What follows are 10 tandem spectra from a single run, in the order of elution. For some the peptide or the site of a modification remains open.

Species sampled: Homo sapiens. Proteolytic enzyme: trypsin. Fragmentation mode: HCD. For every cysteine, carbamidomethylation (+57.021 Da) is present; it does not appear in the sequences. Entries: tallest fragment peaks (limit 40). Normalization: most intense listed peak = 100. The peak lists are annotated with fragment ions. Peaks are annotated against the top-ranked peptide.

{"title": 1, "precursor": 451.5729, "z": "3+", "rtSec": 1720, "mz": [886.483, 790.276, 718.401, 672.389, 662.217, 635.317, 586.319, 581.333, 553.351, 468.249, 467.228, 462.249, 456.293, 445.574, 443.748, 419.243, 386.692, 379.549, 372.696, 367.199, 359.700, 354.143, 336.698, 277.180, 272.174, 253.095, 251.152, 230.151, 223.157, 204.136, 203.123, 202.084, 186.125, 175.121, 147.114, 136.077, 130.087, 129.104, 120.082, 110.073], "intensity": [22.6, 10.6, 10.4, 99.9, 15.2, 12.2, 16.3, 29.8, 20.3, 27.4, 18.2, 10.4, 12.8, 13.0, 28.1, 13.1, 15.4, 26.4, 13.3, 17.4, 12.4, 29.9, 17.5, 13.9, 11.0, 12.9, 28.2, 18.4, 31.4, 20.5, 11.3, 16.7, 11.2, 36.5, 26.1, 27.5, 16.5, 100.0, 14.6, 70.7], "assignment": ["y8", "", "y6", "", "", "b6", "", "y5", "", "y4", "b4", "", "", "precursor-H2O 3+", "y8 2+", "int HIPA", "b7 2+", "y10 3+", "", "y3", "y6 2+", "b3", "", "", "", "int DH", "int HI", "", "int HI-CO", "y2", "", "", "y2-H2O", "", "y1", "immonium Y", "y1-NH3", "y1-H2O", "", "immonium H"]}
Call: TDHIPAHLTYGK - 99%
Modifications: none
Measured neutral mass: 1351.697 Da

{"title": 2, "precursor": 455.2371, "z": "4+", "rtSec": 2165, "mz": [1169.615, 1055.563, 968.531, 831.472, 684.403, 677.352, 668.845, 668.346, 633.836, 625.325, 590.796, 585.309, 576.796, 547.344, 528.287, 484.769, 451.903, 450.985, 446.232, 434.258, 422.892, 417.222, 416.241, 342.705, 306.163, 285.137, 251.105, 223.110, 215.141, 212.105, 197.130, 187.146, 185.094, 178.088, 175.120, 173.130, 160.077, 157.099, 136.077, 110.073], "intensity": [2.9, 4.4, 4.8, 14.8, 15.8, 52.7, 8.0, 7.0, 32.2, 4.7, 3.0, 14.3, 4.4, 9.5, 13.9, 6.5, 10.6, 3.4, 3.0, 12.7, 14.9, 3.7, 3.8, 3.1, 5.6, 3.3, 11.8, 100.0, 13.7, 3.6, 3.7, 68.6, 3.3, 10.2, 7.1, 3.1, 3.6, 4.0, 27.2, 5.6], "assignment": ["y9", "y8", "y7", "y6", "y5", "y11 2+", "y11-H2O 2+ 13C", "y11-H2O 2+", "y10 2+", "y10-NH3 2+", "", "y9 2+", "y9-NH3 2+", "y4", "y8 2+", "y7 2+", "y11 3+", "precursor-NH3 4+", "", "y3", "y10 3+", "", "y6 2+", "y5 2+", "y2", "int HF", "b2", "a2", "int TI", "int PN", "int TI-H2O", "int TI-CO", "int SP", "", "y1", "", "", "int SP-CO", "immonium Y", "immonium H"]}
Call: SYTISPNSHFHIKMR - 99%
Modifications: none
Measured neutral mass: 1816.919 Da

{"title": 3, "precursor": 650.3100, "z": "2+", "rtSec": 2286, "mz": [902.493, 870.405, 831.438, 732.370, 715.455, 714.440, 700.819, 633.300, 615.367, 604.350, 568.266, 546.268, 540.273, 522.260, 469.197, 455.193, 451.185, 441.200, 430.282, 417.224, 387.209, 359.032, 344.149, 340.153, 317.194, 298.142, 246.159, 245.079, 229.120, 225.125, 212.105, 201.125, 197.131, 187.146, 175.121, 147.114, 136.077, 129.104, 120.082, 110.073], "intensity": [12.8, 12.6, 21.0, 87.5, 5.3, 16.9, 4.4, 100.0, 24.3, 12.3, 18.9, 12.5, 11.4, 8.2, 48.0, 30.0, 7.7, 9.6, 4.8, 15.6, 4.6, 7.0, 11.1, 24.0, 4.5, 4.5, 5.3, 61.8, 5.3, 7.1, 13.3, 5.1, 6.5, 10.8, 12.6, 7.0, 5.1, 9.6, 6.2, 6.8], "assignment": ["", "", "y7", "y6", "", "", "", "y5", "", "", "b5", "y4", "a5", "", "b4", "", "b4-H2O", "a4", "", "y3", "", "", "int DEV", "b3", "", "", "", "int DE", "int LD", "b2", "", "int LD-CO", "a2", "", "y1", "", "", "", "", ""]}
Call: (pyro)-QLDEVVSENQR - 90%
Modifications: cyclisation to pyroglutamate on the N-terminus
Measured neutral mass: 1298.605 Da

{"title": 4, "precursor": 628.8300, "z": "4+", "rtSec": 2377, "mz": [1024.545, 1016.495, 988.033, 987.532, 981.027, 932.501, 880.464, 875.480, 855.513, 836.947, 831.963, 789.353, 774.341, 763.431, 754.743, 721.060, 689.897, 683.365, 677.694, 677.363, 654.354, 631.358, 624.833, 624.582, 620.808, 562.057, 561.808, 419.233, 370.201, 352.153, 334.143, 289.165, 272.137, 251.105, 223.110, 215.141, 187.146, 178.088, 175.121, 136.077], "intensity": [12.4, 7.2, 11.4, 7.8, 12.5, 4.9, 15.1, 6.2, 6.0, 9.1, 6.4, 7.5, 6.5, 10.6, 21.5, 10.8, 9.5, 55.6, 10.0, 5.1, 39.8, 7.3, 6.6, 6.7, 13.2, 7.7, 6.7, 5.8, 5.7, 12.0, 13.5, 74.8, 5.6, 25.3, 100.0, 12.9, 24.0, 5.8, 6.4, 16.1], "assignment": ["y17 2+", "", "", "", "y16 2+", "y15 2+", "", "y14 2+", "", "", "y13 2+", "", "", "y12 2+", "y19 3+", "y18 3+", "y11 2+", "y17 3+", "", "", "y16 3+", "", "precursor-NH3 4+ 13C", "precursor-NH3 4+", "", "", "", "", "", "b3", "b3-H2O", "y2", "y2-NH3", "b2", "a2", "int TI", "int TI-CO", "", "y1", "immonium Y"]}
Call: SYTISPNSHFHIKMRVIPDNR - 99%
Modifications: none
Measured neutral mass: 2511.291 Da

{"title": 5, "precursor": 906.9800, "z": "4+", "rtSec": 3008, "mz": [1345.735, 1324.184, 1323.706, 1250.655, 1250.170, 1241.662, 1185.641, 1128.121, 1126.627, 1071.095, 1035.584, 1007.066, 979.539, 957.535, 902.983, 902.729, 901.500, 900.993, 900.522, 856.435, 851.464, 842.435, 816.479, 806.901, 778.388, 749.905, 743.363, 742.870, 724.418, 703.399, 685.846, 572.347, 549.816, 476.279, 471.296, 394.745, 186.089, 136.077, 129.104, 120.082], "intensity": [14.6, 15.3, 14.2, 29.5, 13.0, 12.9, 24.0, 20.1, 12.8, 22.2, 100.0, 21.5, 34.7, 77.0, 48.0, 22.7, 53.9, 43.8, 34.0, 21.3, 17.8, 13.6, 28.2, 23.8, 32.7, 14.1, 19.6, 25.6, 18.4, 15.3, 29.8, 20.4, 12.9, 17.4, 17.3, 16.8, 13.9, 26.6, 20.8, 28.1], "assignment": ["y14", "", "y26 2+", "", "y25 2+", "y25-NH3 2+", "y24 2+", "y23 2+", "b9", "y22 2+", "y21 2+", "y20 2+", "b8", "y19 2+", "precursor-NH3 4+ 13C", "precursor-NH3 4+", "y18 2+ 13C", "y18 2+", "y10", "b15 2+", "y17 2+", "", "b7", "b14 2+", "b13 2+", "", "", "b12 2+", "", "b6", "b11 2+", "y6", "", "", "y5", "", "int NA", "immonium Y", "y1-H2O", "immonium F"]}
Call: RKDGVFLYFEDNAGVIVNNKGEMKGSAITGPVAK - 90%
Modifications: none
Measured neutral mass: 3623.891 Da

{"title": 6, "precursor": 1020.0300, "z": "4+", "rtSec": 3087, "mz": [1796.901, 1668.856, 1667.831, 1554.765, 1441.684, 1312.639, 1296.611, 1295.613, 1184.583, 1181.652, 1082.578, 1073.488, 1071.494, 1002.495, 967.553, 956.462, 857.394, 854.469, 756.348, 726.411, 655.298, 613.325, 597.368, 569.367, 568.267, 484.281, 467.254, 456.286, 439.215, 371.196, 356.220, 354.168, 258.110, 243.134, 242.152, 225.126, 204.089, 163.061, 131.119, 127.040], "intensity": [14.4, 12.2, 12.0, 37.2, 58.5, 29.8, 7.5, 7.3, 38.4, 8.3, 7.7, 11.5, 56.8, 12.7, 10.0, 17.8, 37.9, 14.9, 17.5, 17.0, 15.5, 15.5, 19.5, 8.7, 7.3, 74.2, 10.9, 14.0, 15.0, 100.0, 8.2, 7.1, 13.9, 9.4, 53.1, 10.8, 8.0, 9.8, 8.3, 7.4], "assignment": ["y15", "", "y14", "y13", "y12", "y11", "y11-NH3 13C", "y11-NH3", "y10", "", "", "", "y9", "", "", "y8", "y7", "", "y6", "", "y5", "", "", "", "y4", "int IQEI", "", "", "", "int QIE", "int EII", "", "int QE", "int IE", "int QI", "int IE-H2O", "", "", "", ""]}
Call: (ac)-DDAMLLKGKGDKAQIEKRIQEIIEQLDVTTSEYEK - 85%
Modifications: acetylation on the N-terminus
Measured neutral mass: 4076.091 Da

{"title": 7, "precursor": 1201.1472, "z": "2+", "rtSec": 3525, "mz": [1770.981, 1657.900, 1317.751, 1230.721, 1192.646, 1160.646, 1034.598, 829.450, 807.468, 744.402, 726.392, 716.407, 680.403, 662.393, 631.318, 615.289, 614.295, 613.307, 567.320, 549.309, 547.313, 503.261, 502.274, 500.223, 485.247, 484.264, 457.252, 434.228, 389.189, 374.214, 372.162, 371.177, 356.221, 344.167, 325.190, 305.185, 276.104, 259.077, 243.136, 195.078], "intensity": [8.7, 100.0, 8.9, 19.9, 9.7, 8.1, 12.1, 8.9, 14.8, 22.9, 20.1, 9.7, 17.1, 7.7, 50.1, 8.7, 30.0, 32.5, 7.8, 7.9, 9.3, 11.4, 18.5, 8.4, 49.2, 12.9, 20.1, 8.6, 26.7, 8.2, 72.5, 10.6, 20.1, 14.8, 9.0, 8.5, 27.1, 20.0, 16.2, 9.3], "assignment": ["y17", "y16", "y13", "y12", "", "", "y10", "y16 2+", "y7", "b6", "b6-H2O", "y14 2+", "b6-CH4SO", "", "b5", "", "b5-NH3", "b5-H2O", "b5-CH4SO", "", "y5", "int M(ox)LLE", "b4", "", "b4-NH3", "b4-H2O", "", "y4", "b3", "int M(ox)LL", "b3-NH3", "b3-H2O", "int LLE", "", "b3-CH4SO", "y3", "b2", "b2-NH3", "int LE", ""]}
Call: QM(ox)LLEIPENSPVGAVFLLESAK - 99%
Modifications: oxidation on M2
Measured neutral mass: 2400.280 Da

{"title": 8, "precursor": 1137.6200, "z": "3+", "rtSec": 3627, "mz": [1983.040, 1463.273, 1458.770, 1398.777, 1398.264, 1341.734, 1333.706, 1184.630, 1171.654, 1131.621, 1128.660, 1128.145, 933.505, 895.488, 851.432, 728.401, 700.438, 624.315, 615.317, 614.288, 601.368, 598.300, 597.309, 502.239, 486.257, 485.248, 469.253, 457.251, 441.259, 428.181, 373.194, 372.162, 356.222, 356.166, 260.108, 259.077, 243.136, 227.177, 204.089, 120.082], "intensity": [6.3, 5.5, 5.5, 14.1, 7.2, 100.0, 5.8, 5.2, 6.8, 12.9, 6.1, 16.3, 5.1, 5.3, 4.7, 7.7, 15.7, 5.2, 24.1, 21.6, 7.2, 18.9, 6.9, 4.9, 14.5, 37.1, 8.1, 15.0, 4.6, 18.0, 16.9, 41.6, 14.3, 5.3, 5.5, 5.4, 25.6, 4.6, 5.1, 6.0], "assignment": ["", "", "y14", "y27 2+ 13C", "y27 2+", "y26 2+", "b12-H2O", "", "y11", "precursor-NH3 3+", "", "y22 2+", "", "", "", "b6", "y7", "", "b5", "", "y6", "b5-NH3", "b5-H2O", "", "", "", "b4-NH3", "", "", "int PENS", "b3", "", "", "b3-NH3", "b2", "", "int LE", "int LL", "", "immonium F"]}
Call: QMLLEIPENSPVGAVFLLESAKDLDVGINAVK isolated at M+1 - 85%
Modifications: none
Measured neutral mass: 3409.838 Da (M+1 peak)

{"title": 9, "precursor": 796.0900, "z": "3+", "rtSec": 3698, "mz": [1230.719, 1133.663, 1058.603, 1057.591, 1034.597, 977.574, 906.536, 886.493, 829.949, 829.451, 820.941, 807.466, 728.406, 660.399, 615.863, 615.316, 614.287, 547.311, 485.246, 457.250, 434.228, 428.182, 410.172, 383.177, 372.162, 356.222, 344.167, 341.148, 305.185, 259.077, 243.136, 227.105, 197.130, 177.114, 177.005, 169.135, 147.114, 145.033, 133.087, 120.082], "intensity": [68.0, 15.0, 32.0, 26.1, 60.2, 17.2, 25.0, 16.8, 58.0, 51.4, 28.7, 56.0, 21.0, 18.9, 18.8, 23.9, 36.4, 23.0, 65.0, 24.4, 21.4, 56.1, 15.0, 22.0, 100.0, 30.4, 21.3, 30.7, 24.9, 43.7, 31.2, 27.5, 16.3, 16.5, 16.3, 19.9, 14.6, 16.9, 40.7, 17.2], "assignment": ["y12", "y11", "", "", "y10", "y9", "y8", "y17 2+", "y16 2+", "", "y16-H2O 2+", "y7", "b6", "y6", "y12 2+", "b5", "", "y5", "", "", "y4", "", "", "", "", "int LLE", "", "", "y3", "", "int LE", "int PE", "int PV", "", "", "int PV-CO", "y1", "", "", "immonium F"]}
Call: QMLLEIPEN(deam)SPVGAVFLLESAK - 65%; QMLLEIPENSPVGAVFLLESAK isolated at M+1 - 20%
Either deamidation, or the instrument picked a heavier isotope.
Measured neutral mass: 2385.248 Da

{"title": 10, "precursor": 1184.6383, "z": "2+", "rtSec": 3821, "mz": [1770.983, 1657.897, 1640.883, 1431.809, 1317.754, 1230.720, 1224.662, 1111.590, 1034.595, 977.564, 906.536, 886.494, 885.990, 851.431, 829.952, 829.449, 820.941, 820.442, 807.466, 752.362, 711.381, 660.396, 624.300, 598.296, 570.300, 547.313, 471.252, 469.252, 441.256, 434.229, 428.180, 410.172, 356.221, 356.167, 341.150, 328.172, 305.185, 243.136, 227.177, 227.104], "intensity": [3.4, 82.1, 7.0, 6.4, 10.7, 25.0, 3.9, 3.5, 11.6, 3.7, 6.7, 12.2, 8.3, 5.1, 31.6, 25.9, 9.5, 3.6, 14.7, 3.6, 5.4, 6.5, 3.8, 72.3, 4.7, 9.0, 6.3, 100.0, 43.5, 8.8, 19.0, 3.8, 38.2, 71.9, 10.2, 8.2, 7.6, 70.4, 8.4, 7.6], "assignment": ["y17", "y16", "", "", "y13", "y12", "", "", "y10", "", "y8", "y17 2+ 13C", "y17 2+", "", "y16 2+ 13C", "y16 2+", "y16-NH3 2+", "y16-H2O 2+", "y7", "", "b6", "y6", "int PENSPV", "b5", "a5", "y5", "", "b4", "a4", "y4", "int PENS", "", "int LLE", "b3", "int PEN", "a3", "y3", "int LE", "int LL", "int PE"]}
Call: (pyro)-QMLLEIPENSPVGAVFLLESAK - 99%
Modifications: cyclisation to pyroglutamate on the N-terminus
Measured neutral mass: 2367.262 Da